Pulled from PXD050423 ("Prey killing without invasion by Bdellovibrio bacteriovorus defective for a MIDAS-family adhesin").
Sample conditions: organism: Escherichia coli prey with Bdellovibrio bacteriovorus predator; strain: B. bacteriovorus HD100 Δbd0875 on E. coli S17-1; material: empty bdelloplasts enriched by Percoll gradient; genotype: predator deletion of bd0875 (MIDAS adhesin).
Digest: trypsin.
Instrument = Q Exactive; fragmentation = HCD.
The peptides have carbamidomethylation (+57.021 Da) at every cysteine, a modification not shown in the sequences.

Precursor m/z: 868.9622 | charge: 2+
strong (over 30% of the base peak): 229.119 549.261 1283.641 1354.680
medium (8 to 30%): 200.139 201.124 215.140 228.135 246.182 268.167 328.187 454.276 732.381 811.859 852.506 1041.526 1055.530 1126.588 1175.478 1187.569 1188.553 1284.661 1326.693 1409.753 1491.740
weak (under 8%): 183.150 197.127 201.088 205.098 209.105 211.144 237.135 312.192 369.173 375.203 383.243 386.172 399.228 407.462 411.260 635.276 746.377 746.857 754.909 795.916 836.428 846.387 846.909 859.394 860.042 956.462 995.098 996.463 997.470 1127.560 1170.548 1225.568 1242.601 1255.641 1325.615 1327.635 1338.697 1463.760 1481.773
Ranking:
- IDVAEELDRLEAHVK	0.99
Modifications: none | Calculated monoisotopic mass: 1735.9105 Da | Explained intensity: 48% | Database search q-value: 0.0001 | Residues the ladder does not order: I1-D2, E5-D8, L10-E11
Fragment ions: 201.088 [internal AE] | 201.124 [a2] | 209.105 [internal AH] | 229.119 [b2] | 237.135 [internal HV] | 246.182 [y2] | 328.187 [b3] | 383.243 [y3] | 399.228 [b4] | 454.276 [y4] | 746.377 [b13++] | 754.909 [y13++] | 795.916 [b14++] | 852.506 [y7] | 1041.526 [b9] | 1283.641 [b11] | 1326.693 [a12] | 1338.697 [y11] | 1354.680 [b12] | 1409.753 [y12] | 1463.760 [a13] | 1491.740 [b13]